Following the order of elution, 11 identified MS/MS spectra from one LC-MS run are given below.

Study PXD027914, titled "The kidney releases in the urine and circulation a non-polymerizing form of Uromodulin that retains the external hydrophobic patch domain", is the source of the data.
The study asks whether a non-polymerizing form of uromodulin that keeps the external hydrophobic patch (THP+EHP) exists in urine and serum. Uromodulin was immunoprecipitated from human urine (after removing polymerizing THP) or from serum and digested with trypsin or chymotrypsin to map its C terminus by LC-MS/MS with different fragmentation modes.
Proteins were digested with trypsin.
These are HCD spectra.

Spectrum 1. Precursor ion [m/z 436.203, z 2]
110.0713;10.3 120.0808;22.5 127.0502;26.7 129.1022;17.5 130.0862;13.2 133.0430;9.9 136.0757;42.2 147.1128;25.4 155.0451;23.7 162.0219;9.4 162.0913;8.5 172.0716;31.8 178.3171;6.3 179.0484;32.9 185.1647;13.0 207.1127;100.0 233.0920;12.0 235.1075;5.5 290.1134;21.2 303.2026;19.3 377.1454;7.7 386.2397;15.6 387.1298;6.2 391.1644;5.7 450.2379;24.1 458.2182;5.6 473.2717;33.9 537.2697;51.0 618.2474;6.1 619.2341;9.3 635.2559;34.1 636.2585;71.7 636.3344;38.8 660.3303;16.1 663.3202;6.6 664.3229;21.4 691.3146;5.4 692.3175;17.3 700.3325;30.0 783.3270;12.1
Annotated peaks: 147.1128 y1 +K, 303.2026 y3 +GV, 450.2379 y4 +M(+15.99), 537.2697 y5 +S, 700.3325 y6 +Y, 172.0716 b2 +GN, 129.1022 y1-H2O, 130.0862 y1-NH3, 386.2397 y4-CH4SO, 473.2717 y5-CH4SO, 636.3344 y6-CH4SO, 155.0451 b2-NH3, 391.1644 int SM(+15.99)GV, 136.0757 Y immonium
Rank 1: GNYSM(+15.99)GVK - near certain

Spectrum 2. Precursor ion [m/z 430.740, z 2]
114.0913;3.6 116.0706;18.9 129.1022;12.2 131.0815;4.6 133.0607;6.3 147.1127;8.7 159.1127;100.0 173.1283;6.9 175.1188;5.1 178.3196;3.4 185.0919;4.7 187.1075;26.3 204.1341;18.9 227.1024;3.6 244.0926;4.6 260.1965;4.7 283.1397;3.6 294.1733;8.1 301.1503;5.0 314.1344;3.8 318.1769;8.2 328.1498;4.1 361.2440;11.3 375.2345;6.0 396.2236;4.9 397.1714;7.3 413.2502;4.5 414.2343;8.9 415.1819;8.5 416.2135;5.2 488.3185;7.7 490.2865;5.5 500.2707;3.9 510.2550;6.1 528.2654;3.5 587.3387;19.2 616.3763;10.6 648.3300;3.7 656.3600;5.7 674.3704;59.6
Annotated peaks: 147.1127 y1 +K, 260.1965 y2 +L, 361.2440 y3 +T, 490.2865 y4 +E, 587.3387 y5 +P, 294.1733 y5++, 674.3704 y6 +S, 187.1075 b2 +SV, 129.1022 y1-H2O, 656.3600 y6-H2O, 159.1127 a2, 185.0919 int SP, 227.1024 int PE, 314.1344 int SPE, 328.1498 int PET, 415.1819 int SPET
Rank 1: SVSPETLK - near certain

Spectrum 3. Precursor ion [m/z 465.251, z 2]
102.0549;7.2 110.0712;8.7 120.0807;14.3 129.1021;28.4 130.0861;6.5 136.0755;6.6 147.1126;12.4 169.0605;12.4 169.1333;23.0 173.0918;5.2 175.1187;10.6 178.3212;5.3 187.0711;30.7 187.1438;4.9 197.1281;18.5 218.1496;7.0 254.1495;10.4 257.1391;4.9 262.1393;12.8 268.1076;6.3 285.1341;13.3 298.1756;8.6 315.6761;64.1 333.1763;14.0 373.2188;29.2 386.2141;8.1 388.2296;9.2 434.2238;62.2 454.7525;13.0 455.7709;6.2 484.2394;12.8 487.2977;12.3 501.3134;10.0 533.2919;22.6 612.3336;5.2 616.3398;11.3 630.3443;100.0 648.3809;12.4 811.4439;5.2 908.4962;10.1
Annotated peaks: 147.1126 y1 +K, 262.1393 y2 +D, 333.1763 y3 +A, 434.2238 y4 +T, 533.2919 y5 +V, 630.3443 y6 +P, 315.6761 y6++, 187.0711 b2 +EG, 129.1021 y1-H2O, 130.0861 y1-NH3, 612.3336 y6-H2O, 169.0605 b2-H2O, 102.0549 a1, 169.1333 int PV-CO, 173.0918 int TA, 197.1281 int PV, 298.1756 int PVT, 484.2394 int PVTAD
Rank 1: EGLPVTADK - near certain
Likely also present: FHTTPYFKPTR (3+), giving 175.1187 y1, 285.1341 b2, 373.2188 y3, 501.3134 y4, 648.3809 y5, 811.4439 y6, 908.4962 y7

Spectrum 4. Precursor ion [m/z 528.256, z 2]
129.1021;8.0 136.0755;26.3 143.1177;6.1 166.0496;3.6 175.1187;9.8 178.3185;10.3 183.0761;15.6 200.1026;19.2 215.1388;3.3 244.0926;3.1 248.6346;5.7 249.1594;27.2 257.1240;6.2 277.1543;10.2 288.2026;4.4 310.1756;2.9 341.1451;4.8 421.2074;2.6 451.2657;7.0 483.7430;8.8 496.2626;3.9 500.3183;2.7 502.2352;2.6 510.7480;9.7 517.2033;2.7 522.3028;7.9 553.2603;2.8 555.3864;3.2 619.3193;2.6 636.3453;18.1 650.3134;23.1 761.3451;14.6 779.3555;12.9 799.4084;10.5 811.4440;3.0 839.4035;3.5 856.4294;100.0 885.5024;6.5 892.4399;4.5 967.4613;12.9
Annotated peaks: 310.1756 y2 +YK, 553.2603 y4 +DQ, 650.3134 y5 +P, 779.3555 y6 +E, 892.4399 y7 +L, 277.1543 b2 +YL, 129.1021 y1-H2O, 421.2074 y3-NH3, 761.3451 y6-H2O, 249.1594 a2, 341.1451 int PDQ, 136.0755 Y immonium
Rank 1: YLEPDQYK - near certain
Likely also present: AQGYNAYIR (2+), giving 175.1187 y1, 200.1026 b2, 257.1240 b3, 288.2026 y2, 451.2657 y3, 522.3028 y4, 636.3453 y5, 799.4084 y6, 856.4294 y7

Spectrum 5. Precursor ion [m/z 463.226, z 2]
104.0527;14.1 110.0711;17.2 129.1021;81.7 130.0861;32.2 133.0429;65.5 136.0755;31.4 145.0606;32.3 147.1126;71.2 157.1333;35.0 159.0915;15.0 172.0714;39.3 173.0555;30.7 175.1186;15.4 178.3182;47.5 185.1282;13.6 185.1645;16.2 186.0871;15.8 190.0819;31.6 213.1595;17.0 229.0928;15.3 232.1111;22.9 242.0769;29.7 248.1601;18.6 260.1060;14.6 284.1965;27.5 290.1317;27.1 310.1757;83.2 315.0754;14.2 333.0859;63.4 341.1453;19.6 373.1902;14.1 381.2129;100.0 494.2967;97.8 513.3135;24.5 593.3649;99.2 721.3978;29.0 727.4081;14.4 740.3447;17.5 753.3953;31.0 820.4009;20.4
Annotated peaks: 147.1126 y1 +K, 310.1757 y2 +Y, 381.2129 y3 +A, 494.2967 y4 +I, 593.3649 y5 +V, 753.3953 y6 +C(+57.02), 173.0555 b2 +DG, 333.0859 b3 +C(+57.02), 129.1021 y1-H2O, 130.0861 y1-NH3, 315.0754 b3-H2O, 145.0606 a2, 157.1333 int IA-CO, 185.1282 int IA, 185.1645 int VI-CO, 213.1595 int VI, 232.1111 int C(+57.02)V-CO, 260.1060 int C(+57.02)V, 284.1965 int VIA, 373.1902 int C(+57.02)VI, 133.0429 C(cam) immonium, 136.0755 Y immonium
Rank 1: DGC(+57.02)VIAYK - near certain

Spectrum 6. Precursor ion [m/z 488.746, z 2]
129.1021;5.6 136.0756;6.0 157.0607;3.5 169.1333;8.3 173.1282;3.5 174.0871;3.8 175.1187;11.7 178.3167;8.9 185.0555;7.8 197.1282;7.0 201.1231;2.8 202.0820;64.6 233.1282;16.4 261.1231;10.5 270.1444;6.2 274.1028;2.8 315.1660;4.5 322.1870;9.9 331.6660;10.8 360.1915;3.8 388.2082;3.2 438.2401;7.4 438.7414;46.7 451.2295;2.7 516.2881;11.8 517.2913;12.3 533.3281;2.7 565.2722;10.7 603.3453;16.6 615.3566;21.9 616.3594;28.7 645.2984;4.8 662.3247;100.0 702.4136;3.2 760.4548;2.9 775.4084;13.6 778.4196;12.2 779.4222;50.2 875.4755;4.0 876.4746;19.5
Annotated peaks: 175.1187 y1 +R, 322.1870 y2 +F, 451.2295 y3 +E, 565.2722 y4 +N, 662.3247 y5 +P, 331.6660 y5++, 775.4084 y6 +L, 388.2082 y6++, 202.0820 b2 +SN, 315.1660 b3 +L, 645.2984 y5-NH3, 185.0555 b2-NH3, 174.0871 a2
Rank 1: SNLPNEFR - near certain
Likely also present: VPYVNQVR (2+), giving 197.1282 b2, 360.1915 b3, 516.2881 y4, 615.3566 y5, 778.4196 y6, 875.4755 y7

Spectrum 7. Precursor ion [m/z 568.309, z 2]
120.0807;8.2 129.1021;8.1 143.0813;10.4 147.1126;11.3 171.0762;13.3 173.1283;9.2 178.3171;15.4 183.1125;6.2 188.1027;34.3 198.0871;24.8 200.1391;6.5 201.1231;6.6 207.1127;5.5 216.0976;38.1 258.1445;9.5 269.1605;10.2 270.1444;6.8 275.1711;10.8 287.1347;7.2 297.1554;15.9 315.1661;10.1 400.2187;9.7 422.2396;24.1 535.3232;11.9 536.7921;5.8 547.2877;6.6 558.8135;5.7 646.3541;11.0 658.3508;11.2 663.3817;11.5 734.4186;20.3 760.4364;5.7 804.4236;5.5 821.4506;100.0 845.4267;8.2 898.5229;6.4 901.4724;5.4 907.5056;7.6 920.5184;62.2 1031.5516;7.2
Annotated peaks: 147.1126 y1 +K, 275.1711 y2 +Q, 422.2396 y3 +F, 535.3232 y4 +L, 663.3817 y5 +Q, 734.4186 y6 +A, 821.4506 y7 +S, 920.5184 y8 +V, 216.0976 b2 +NT, 315.1661 b3 +V, 129.1021 y1-H2O, 258.1445 y2-NH3, 646.3541 y5-NH3, 804.4236 y7-NH3, 198.0871 b2-H2O, 297.1554 b3-H2O, 188.1027 a2, 173.1283 int TV-CO, 183.1125 int TV-H2O, 201.1231 int TV, 287.1347 int SAQ, 400.2187 int SAQL, 120.0807 F immonium
Rank 1: NTVSAQLFQK - near certain

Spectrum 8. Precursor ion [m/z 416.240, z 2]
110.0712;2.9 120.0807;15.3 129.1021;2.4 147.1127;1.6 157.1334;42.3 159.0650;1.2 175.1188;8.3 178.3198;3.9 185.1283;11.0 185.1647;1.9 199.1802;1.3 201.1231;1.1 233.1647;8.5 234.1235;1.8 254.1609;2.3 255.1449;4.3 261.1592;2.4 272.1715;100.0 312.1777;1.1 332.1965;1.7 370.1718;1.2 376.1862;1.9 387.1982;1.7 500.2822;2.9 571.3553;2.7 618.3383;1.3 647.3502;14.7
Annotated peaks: 175.1188 y1 +R, 272.1715 y2 +P, 387.1982 y3 +D, 500.2822 y4 +I, 647.3502 y5 +F, 185.1283 b2 +AI, 332.1965 b3 +F, 254.1609 y2-H2O, 255.1449 y2-NH3, 370.1718 y3-NH3, 157.1334 a2, 233.1647 int IF-CO, 261.1592 int IF, 376.1862 int FID, 120.0807 F immonium
Rank 1: AIFIDPR - very likely

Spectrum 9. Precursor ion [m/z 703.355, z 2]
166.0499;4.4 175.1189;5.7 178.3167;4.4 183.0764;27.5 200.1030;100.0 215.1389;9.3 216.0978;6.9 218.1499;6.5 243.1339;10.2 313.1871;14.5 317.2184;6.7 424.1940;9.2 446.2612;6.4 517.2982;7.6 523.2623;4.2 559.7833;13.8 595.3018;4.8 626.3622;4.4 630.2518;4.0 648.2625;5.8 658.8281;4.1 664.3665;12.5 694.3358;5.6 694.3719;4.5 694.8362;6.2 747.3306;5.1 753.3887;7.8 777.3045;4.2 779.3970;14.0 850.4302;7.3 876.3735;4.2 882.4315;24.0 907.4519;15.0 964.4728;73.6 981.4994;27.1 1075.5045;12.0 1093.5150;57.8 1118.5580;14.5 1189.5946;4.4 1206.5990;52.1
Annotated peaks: 218.1499 y2 +AK, 317.2184 y3 +V, 446.2612 y4 +E, 517.2982 y5 +A, 664.3665 y6 +F, 779.3970 y7 +D, 850.4302 y8 +A, 907.4519 y9 +G, 964.4728 y10 +G, 1093.5150 y11 +E, 1206.5990 y12 +I, 200.1030 b2 +AQ, 313.1871 b3 +I, 1075.5045 y11-H2O, 658.8281 y13-H2O++, 183.0764 b2-NH3, 694.8362 precursor-NH3++, 215.1389 int IE-CO, 243.1339 int IE
Rank 1: AQIEGGADFAEVAK - near certain

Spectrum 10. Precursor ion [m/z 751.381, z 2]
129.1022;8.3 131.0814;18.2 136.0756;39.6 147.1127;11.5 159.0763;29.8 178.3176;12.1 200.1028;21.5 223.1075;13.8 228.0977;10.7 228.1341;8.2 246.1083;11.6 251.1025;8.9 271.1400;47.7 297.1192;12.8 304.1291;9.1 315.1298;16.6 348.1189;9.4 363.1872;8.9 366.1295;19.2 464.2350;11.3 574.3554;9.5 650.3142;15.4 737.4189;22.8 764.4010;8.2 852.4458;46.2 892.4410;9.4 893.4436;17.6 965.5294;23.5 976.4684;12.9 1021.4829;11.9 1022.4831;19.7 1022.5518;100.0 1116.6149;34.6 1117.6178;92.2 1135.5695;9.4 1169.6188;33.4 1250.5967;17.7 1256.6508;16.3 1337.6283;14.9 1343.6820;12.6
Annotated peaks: 147.1127 y1 +K, 574.3554 y5, 737.4189 y6 +Y, 852.4458 y7 +D, 965.5294 y8 +L, 1022.5518 y9 +G, 1169.6188 y10 +F, 1256.6508 y11 +S, 1343.6820 y12 +S, 159.0763 b2 +SA, 246.1083 b3 +S, 650.3142 b7, 129.1022 y1-H2O, 228.0977 b3-H2O, 315.1298 b4-H2O, 1337.6283 b13-H2O, 131.0814 a2, 136.0756 Y immonium
Rank 1: SASSFGLDYNTLVK - near certain

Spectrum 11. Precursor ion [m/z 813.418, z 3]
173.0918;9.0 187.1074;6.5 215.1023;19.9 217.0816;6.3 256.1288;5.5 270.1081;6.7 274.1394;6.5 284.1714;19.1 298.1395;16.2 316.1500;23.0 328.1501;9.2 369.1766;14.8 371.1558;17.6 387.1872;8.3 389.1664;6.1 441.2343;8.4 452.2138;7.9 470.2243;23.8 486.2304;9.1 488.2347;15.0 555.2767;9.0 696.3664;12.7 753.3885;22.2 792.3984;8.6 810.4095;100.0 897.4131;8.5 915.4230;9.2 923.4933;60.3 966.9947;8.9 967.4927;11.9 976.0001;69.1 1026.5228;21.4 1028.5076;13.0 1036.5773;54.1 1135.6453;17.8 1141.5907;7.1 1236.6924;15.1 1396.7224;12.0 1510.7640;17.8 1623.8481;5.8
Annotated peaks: 284.1714 y2 +HK, 486.2304 y4 +SD, 696.3664 y6 +PL, 753.3885 y7 +G, 810.4095 y8 +G, 923.4933 y9 +I, 1036.5773 y10 +I, 1135.6453 y11 +V, 1236.6924 y12 +T, 1396.7224 y13 +C(+57.02), 1510.7640 y14 +N, 1623.8481 y15 +L, 976.0001 y18++ +PTE, 1026.5228 y19++ +T, 215.1023 b2 +VD, 316.1500 b3 +T, 387.1872 b4 +A, 488.2347 b5 +T, 792.3984 y8-H2O, 966.9947 y18-H2O++, 967.4927 y18-NH3++, 298.1395 b3-H2O, 369.1766 b4-H2O, 470.2243 b5-H2O, 187.1074 a2, 173.0918 int TA, 217.0816 int DT, 256.1288 int TAT-H2O, 274.1394 int TAT, 328.1501 int PTE, 389.1664 int DTAT, 441.2343 int PTEL, 555.2767 int PTELN
Rank 1: VDTATPTELNC(+57.02)TVIIGGPLSDHK - very likely